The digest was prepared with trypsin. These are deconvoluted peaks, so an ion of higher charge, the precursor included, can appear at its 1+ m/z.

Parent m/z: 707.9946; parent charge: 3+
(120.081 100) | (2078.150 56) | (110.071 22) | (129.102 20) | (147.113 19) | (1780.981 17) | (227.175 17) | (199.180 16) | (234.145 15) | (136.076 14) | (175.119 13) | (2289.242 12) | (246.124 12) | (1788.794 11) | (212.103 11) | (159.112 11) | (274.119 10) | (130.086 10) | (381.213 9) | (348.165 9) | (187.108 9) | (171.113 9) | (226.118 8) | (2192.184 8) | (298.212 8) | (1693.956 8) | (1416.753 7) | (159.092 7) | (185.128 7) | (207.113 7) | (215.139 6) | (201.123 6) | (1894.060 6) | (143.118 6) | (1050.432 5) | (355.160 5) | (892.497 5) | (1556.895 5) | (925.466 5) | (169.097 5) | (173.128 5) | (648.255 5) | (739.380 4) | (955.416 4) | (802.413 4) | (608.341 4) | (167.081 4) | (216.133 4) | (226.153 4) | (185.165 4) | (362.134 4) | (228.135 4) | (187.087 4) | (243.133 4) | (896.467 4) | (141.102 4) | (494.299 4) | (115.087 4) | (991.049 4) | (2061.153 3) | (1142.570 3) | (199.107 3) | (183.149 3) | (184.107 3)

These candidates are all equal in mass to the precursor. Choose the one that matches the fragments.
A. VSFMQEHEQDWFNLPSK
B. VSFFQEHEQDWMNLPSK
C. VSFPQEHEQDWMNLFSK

The answer is C.

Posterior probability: 99%
Peak annotations: 110.071: imm. H; 120.081: imm. F; 129.102: y1-H2O; 130.086: y1-NH3; 147.113: y1; 159.092: imm. W; 159.112: a2; 169.097: b2-H2O; 187.108: b2; 216.133: y2-H2O; 234.145: y2; 355.160: PQE internal; 381.213: y3; 494.299: y4; 608.341: y5; 739.380: y6; 925.466: y7; 1788.794: y14